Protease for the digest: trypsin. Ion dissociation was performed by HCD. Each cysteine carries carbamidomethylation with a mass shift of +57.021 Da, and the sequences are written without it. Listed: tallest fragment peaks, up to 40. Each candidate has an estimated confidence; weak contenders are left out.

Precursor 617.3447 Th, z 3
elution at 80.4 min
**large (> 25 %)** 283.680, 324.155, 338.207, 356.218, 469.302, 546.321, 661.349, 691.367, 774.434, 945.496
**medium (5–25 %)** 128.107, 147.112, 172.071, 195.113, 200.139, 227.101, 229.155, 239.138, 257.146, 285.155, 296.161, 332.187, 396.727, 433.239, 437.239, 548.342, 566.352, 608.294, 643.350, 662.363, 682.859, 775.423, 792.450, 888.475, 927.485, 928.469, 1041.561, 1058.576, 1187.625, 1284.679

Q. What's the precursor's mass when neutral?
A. 1849.012 Da, i.e. (m/z − 1.00728) × 3.

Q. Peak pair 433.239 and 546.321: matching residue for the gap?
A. Gap: 113.082 | Match: leucine or isoleucine (L/I) | Residue mass: 113.084

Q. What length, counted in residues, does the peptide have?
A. Its length is 17 residues.

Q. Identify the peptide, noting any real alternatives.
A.
1. [+42.0106]-LTVLPPELGNLDLTGQK | high

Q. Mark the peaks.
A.
  147.112 y1
  332.187 y3
  433.239 y4
  546.321 y5
  661.349 y6
  774.434 y7
  888.475 y8
  945.496 y9
  1058.576 y10
  1187.625 y11
  1284.679 y12
  691.367 y13²⁺
  257.146 b2
  356.218 b3
  469.302 b4
  566.352 b5
  792.450 b7
  643.350 y6-H2O
  927.485 y9-H2O
  928.469 y9-NH3
  1041.561 y10-NH3
  682.859 y13-NH3²⁺
  239.138 b2-H2O
  338.207 b3-H2O
  548.342 b5-H2O
  128.107 a1
  229.155 a2
  172.071 internal-GN
  195.113 internal-PP
  227.101 internal-PE
  285.155 internal-LGN
  324.155 internal-PPE
  437.239 internal-LPPE

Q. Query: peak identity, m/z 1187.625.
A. The identity of the m/z 1187.625 peak is y11: the last 11 residues (ELGNLDLTGQK), charge 1+.

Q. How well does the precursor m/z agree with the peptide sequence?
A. The calculated m/z comes out at 617.3472, for an error of -4.0 ppm.

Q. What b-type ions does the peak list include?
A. b2, b3, b4, b5 and b7.